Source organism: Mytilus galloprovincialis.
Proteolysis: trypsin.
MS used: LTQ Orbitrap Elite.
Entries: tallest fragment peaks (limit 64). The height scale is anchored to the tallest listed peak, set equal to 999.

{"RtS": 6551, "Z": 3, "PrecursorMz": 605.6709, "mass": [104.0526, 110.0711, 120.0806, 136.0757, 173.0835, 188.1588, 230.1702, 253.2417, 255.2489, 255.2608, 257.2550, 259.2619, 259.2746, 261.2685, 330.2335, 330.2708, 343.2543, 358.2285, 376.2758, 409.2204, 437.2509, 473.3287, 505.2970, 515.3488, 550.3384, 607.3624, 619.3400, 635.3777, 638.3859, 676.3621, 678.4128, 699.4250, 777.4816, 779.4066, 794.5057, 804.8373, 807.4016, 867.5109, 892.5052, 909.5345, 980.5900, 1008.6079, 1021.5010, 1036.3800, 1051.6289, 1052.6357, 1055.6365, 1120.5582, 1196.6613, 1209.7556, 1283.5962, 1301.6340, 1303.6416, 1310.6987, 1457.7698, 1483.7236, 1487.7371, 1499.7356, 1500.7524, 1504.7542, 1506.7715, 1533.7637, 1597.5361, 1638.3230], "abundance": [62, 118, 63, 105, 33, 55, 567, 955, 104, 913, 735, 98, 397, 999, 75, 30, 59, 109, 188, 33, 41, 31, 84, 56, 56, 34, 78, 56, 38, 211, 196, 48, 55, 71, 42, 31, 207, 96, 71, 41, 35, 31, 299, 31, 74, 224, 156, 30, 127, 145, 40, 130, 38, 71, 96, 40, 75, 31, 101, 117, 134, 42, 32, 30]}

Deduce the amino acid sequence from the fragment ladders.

The uncharged mass of the precursor at m/z 605.6709 (3+) is 1813.991 Da.

The y ladder begins at 19.018 (water plus a proton) and is read from the C-terminus:
y1 376.2758: +357.2580 = K(+229.16)
y(n) 794.5057: +418.2299 = a stretch that the mass alone does not identify
y(n) 909.5345: +115.0288 = D
y(n) 1008.6079: +99.0734 = V
y(n) 1196.6613: +188.0534 = tentatively G + M, order unknown
y(n) 1310.6987: +114.0374 = N
y(n) 1457.7698: +147.0711 = F
Going from the last y ion to the whole peptide (MH+): 357.23 = Q with the terminal +229.16

b series | from N-terminus | start H+ (1.007):
b1 358.2285: +357.2212 = Q with the terminal +229.16
b2 505.2970: +147.0685 = F
b3 619.3400: +114.0430 = N
b4 676.3621: +57.0221 = G
b5 807.4016: +131.0395 = M
b7 1021.5010: +214.0994 = tentatively D + V, order unknown
b8 1120.5582: +99.0572 = V
From the final b ion to the whole peptide (MH+ minus water): 676.43 = a stretch that the mass alone does not identify

The complement of y 376.2758 lies 319.17 from b 1120.5582: tentatively R + Y, order unknown

Partial sequence: (+229.16)-QFNGMVDV[319.17 Da]K(+229.16).

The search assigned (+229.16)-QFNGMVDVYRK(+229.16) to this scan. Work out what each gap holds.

The gap of 319.17 is YR, calculated 319.164.
Calculated mass 1813.991 Da; observed 1813.991 Da.

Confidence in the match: high
Fragment annotation:
ion	m/z
y1 +K(+229.16)	376.28
y4 +VYR	794.51
y5 +D	909.53
y6 +V	1008.61
y8 +GM	1196.66
y9 +N	1310.70
y10 +F	1457.77
b1 +(+229.16)-Q	358.23
b2 +F	505.30
b3 +N	619.34
b4 +G	676.36
b5 +M	807.40
b7 +VD	1021.50
b8 +V	1120.56
y2-NH3	515.35
y3-NH3	678.41
y4-NH3	777.48
y5-NH3	892.51
a1	330.23
a5	779.41
Imm-M	104.05
Imm-F	120.08
Imm-Y	136.08
whole tag	230.17